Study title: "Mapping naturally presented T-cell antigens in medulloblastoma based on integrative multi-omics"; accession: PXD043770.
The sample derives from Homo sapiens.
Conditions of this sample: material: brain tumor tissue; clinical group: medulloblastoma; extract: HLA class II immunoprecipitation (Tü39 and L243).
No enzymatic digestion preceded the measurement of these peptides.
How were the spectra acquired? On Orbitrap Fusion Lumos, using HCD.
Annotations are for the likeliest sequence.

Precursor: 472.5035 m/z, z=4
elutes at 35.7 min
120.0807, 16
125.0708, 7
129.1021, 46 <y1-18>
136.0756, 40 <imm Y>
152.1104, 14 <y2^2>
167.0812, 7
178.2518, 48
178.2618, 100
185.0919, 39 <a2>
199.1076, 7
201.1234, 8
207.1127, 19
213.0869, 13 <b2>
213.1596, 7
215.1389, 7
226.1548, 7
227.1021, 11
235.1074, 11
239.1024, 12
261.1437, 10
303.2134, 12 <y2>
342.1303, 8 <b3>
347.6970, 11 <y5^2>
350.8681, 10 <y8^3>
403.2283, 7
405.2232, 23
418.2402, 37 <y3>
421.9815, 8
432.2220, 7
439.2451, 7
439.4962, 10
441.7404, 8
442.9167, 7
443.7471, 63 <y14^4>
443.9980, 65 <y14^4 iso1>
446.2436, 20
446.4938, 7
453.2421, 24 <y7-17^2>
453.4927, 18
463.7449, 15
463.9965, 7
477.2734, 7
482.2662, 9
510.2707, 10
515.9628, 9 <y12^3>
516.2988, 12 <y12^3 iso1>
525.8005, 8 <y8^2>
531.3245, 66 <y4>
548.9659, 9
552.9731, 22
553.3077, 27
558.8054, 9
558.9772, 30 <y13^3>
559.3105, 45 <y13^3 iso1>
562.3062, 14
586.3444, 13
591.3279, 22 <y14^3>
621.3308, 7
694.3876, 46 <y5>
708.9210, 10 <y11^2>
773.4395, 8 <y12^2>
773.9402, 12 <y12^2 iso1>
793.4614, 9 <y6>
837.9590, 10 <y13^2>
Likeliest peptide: DPEEIRPKEVYLDRK
Confidence: 99%
PTMs: none | Molecular formula: C83H135N23O27 | Calculated monoisotopic mass: 1885.9898 Da | Error: -2.6 ppm | Matched intensity: 55% | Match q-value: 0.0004 | Neutral mass: 1885.985 Da